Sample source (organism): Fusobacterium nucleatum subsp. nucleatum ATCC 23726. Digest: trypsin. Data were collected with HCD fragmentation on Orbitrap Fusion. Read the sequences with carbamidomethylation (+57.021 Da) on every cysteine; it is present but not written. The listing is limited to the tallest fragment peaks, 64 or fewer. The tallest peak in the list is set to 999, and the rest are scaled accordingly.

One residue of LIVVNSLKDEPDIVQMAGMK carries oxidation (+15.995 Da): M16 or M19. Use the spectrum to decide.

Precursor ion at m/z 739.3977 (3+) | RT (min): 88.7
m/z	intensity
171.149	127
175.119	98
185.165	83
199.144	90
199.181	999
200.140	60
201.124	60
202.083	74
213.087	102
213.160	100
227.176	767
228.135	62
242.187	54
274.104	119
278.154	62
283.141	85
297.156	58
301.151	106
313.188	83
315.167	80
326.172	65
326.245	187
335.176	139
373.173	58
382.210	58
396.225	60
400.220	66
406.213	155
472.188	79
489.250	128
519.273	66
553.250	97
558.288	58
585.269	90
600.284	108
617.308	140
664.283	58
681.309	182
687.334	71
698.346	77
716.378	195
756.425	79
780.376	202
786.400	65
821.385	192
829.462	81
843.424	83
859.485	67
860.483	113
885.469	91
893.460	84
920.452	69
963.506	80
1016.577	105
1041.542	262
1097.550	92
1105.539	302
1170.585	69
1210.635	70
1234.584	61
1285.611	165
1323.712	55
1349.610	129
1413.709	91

The answer is M16, corresponding to LIVVNSLKDEPDIVQM(+15.99)AGMK. When tested against y2+ at 278.154, y3+ at 335.176 and y4+ at 406.213, the placement at M16 holds and the placement at M19 does not.

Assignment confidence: secure
Fragment matches:
171.149: internal VV-CO
185.165: internal IV-CO
199.144: internal VV
199.181: a2+
200.140: internal VQ-CO
201.124: internal SL
202.083: internal NS
213.087: internal PD
213.160: internal IV
227.176: b2+
228.135: internal VQ
242.187: internal LK
278.154: y2+
283.141: internal VNS-H2O
297.156: internal NSL-H2O
301.151: internal VNS
313.188: internal VVN
315.167: internal NSL
326.172: internal PDI
326.245: b3+
335.176: y3+
373.173: internal KDE
400.220: internal VVNS
406.213: y4+
489.250: y5-CH4SO+
553.250: y5+
617.308: y6-CH4SO+
664.283: y6-NH3+
681.309: y6+
716.378: y7-CH4SO+
780.376: y7+
829.462: y8-CH4SO+
893.460: y8+
1041.542: y10-CH4SO+
1105.539: y10+
1170.585: y11-CH4SO+
1234.584: y11+
1285.611: y12-CH4SO+
1323.712: b12+
1349.610: y12+
1413.709: y13-CH4SO+